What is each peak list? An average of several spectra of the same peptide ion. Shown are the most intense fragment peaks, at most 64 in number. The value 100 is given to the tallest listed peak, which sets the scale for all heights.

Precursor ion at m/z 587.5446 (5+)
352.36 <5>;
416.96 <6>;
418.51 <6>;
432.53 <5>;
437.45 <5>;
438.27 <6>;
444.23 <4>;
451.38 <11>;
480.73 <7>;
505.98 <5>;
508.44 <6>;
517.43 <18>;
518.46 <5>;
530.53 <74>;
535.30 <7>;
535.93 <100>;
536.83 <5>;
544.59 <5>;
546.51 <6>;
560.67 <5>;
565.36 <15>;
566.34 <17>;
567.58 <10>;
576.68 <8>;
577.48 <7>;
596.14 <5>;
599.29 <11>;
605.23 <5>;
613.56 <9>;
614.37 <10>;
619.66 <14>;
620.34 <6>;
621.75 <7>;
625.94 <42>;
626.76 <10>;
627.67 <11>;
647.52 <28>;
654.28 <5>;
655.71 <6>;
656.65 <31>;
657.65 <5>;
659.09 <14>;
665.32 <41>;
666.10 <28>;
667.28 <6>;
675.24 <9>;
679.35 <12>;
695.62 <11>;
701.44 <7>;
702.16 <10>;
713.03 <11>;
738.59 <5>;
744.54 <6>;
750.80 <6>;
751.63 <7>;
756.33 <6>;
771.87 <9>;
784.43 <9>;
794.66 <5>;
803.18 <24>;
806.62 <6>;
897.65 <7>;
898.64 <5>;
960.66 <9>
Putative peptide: [iTRAQ8plex]-LVWEQVLK[iTRAQ8plex]PLYGMTTDK[iTRAQ8plex]
Assignment confidence: very high
PTMs: an iTRAQ 8-plex tag on the N-terminus, an iTRAQ 8-plex tag on K8 and an iTRAQ 8-plex tag on K17
Theoretical neutral mass: 2932.6864 Da
Share of listed intensity explained: 32%
Cleavages seen: 6 of 16
Stretches of unproven order: L1-V2, W3-Q5, L7-K8, P9-T15
Interpreted peaks: y1 451.38, y2 566.34, y9(2+) 665.32, y11(3+) 625.94, y12(3+) 659.09, b2 517.43, b5 960.66, b6(2+) 530.53, b8(2+) 803.18, b2 isotope 518.46

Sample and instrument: Material from Arabidopsis thaliana was analysed. Frag. method: CID. MS2 resolution: low (0.5 m/z tolerance).